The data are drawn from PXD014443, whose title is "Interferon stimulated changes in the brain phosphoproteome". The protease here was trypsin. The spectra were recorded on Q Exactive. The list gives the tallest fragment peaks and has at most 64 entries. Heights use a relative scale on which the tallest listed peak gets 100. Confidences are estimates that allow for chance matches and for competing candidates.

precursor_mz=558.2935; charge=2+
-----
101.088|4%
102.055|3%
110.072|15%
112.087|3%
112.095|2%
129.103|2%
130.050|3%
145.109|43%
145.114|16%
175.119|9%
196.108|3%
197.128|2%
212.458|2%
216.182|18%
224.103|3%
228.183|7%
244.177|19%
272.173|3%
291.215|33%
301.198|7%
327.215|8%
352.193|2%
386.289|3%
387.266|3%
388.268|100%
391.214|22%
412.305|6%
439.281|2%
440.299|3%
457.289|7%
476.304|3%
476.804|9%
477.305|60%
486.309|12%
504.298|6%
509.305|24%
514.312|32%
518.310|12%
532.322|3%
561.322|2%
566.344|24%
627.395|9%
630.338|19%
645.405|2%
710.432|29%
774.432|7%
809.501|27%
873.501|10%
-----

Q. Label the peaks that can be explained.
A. y1 +K[iTRAQ4plex] at 291.215, y2 +P at 388.268, b1 +[iTRAQ4plex]-V at 244.177, b2 +M[Oxidation] at 391.214, b3 +I at 504.298, b4 +G at 561.322, y3-H3PO4 at 457.289, y4-H3PO4 at 514.312, y5-H3PO4 at 627.395, y6-H3PO4 at 774.432, b2-CH4SO at 327.215, b3-CH4SO at 440.299, b5-H3PO4 at 630.338, a1 at 216.182, a3 at 476.304, parent-H3PO4++ at 509.305, cleaved tag at 145.109

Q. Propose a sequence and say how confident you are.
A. [iTRAQ4plex]-VM[Oxidation]IGS[Phospho]PK[iTRAQ4plex]
Conf.: 99%

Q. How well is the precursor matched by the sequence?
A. Using the theoretical m/z of 558.2923, one obtains an error of +2.1 ppm.